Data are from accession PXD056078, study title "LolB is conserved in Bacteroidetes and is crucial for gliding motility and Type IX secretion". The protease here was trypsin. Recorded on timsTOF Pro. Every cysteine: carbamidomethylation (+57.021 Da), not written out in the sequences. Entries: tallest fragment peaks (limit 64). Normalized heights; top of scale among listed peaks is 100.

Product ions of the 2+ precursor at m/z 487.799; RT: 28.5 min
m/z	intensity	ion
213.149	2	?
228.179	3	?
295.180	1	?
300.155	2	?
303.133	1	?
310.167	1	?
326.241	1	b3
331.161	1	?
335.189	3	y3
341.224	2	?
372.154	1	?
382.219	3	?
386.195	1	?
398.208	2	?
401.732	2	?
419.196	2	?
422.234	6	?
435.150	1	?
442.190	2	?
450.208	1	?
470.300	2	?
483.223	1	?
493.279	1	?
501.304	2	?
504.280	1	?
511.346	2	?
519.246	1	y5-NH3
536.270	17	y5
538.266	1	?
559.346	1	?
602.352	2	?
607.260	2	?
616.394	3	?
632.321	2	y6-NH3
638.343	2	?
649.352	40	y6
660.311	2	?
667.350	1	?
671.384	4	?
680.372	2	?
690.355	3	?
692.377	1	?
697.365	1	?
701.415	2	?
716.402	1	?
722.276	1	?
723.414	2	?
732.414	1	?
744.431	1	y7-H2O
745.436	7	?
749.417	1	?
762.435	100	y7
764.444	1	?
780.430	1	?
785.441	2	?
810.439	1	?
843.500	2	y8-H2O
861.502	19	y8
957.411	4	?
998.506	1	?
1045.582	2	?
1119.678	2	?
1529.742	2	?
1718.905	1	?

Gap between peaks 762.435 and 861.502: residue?
Gap 99.067: valine (V), residue mass 99.068.

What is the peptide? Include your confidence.
LVLLNSTSK
Posterior probability: 99%

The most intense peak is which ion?
The peak at m/z 762.435 comes from y7, that is, the last 7 residues (LLNSTSK), charge 1+.

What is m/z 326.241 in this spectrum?
m/z 326.241 is assigned as b3, that is, the first 3 residues (LVL), charge 1+.

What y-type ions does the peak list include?
y3, y5, y6, y7 and y8.

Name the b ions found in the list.
b3.